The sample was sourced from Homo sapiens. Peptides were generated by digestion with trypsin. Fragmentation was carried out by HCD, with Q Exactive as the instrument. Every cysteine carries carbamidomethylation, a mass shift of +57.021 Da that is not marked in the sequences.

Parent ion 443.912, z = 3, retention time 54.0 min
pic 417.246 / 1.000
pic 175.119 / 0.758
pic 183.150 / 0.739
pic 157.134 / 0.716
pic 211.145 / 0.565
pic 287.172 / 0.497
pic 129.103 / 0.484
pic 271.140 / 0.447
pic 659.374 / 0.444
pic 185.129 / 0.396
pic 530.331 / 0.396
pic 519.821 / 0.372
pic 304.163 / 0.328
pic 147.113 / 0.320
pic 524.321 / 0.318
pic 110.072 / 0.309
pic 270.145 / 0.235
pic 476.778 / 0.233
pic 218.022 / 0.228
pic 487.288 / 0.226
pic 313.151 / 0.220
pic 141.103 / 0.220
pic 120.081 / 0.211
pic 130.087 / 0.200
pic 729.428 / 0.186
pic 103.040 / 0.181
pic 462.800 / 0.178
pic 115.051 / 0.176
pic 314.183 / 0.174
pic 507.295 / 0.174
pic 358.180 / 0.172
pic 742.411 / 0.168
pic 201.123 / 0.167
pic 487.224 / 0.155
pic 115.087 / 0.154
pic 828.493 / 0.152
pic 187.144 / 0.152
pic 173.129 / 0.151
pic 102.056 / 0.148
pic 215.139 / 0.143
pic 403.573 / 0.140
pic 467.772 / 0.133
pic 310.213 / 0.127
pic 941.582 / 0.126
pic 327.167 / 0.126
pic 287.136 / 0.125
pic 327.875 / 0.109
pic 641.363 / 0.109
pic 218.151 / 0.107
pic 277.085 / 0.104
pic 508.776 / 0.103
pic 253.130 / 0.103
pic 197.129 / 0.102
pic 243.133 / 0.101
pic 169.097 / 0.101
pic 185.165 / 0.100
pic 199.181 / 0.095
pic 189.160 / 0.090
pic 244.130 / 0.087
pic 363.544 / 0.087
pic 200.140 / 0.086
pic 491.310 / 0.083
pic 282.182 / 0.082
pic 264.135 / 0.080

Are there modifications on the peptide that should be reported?
Yes. Modification(s): a diglycine remnant of ubiquitin on K2 and oxidation on M5.

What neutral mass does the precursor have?
1328.714 Da, the result of (m/z minus 1.00728) times 3.

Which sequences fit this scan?
AK[+114.0429]PLM[+15.9949]ELIER
Certainty: 99%

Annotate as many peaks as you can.
102.056 [Imm-E], 175.119 [y1], 287.136 [y2-17], 304.163 [y2], 314.183 [b2], 358.180 [internal PLM[+15.9949]], 417.246 [y3], 476.778 [y8-64(2+)], 487.224 [internal PLM[+15.9949]E], 507.295 [b4-17], 508.776 [y8(2+)], 524.321 [b4], 530.331 [y4], 641.363 [y5-18], 659.374 [y5], 742.411 [y6-64]

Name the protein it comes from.
Endothelin-converting enzyme 1 (ECE1, P42892), residues 196 to 205.

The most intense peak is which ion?
What appears at m/z 417.246 is y3, namely the last 3 residues (IER), charge 1+.